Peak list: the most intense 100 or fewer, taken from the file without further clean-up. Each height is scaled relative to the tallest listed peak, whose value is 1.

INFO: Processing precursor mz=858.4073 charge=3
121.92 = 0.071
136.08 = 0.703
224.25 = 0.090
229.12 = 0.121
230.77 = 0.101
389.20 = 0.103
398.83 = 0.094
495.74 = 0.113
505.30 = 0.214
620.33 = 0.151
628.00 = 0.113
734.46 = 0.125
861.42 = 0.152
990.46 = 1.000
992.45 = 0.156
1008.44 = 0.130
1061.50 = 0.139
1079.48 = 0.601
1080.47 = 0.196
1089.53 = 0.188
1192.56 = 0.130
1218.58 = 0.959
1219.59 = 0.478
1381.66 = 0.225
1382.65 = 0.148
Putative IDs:
1) RPYMLAEEVEYIADSEGN[Deamidated]SGTLK - fairly confident
Modifications: deamidation on N18
Intensity explained: 72%
Bond coverage: 9 of 22
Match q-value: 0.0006
Protein match: Pre-rRNA-processing protein TSR1 homolog (LOC113502382, A0A7E5WGA3)
Protein positions: 249-271
Taxon: Trichoplusia ni
Neutral mass: 2572.200 Da
Order taken from the database: R1-E7, D14-G17, S19-K23
Annotated peaks: 505.30 is y5; 620.33 is y6 +N[Deamidated]; 1008.44 is y10; 1079.48 is y11 +A; 1192.56 is y12 +I; 861.42 is b7; 990.46 is b8 +E; 495.74 is b8^2; 1089.53 is b9 +V; 1218.58 is b10 +E; 1381.66 is b11 +Y; 229.12 is int EV; 136.08 is Y immonium

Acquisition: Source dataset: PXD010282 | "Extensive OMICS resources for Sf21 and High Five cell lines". Species listed for the study: Spodoptera frugiperda and Trichoplusia ni. Conditions of this sample: strain: High Five; material: cells; extract: tryptic peptides, high pH reversed-phase prefractionated; method: MaxQuant Andromeda peak list, HCD FTMS. Digest: trypsin. These are deconvoluted peaks, so an ion of higher charge, the precursor included, can appear at its 1+ m/z.